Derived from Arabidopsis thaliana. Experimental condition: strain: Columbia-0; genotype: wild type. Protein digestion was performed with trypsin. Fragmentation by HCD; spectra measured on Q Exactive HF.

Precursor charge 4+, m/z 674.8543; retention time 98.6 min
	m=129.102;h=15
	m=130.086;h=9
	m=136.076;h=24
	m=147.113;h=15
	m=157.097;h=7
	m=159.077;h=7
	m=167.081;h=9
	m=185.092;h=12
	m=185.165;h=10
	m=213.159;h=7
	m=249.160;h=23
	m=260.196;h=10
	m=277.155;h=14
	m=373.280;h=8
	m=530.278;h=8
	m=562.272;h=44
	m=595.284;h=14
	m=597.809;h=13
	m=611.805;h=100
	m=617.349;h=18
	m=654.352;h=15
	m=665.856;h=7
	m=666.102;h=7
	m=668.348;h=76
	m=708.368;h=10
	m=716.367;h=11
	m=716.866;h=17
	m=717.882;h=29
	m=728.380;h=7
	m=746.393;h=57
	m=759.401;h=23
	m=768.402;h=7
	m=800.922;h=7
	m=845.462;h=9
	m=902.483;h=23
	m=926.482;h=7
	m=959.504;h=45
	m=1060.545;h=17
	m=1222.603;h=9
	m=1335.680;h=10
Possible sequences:
* YLVQHHMVDVIVTTTGGVEEDLIK - confident
Mods: none
Chemical formula: C120H194N30O38S
Precursor mass error: -0.4 ppm
Bond coverage: 15 of 23
Neutral mass: 2695.388 Da
Ions assigned:
ion	m/z
y1-H2O	129.102
y1-NH3	130.086
immonium Y	136.076
y1	147.113
int GV	157.097
int TG	159.077
int LV-CO	185.165
int LV	213.159
a2	249.160
y2	260.196
b2	277.155
y3	373.280
b9++	562.272
b10++	611.805
y5	617.349
b11++	668.348
b12++	717.882
y6-H2O	728.380
y6	746.393
b13-H2O++	759.401
b13++	768.402
y7	845.462
y8	902.483
b17++	926.482
y9	959.504
y10	1060.545
b10	1222.603
b11	1335.680